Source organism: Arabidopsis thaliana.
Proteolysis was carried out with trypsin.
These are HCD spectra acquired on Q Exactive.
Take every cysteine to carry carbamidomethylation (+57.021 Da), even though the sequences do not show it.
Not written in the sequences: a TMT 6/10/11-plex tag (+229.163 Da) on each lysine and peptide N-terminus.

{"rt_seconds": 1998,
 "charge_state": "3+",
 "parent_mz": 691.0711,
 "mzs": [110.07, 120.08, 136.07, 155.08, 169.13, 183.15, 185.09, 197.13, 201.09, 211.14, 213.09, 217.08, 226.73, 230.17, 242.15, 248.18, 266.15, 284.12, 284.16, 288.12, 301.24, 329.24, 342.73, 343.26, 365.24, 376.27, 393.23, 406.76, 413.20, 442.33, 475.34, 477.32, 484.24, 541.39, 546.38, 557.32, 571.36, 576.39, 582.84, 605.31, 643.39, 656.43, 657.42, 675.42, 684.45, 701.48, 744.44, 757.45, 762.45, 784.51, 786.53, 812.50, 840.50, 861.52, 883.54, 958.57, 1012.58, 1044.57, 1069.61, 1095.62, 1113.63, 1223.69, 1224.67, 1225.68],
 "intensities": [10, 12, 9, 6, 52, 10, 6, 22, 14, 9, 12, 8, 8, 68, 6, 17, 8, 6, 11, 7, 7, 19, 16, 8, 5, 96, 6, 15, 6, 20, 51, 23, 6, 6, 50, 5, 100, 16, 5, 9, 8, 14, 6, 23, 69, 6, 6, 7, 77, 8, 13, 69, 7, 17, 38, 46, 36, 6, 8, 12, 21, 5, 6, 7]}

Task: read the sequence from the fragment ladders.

Since the precursor at m/z 691.0711 has charge 3+, its neutral mass is 2070.191 Da.

The y ladder begins at 19.018 (water plus a proton) and is read from the C-terminus:
y1 376.27: +357.25 = K(+229.16)
y2 475.34: +99.07 = V
y3 546.38: +71.04 = A
y4 675.42: +129.04 = E
y5 762.45: +87.03 = S
y6 861.52: +99.07 = V
y7 958.57: +97.05 = P
End of the y ladder to MH+: 1112.63 = an open gap

b ladder from the N-terminus, baseline proton = 1.007:
b1 329.24: +328.23 = V with the terminal +229.16
b3 571.36: +242.12 = a gap that may be E + L/I, or N + Q (this step gives no order)
b4 684.45: +113.09 = L/I
b5 812.50: +128.05 = Q
b6 883.54: +71.04 = A
b7 1012.58: +129.04 = E
b8 1113.63: +101.05 = T

These singly charged ions give only part of the sequence: V[gap 242.12]LQAETPVSEAVK. Mass does not tell L from I, so L stands for either.

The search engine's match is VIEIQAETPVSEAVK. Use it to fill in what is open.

242.12 = IE (calculated 242.127)
Calculated mass 2070.198 Da; observed 2070.191 Da.

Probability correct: 99%
Peak identities: b3+ = 571.36, y1+ = 376.27, y5+ = 762.45, b4+ = 684.45, b5+ = 812.50, whole tag = 230.17, int. PV-CO = 169.13, y2+ = 475.34, y3+ = 546.38, y7+ = 958.57, b6+ = 883.54, b7+ = 1012.58, y4+ = 675.42, int. PV = 197.13, b8+ = 1113.63, b1+ = 329.24, y6+ = 861.52, int. AE = 201.09, b8-H2O+ = 1095.62, int. PVS = 284.16, a5+ = 784.51, int. SE = 217.08, int. PVS-H2O = 266.15, a1+ = 301.24, int. SEA = 288.12, int. PVSEA = 484.24, y5-H2O+ = 744.44, int. IQ = 242.15, int. PVSE = 413.20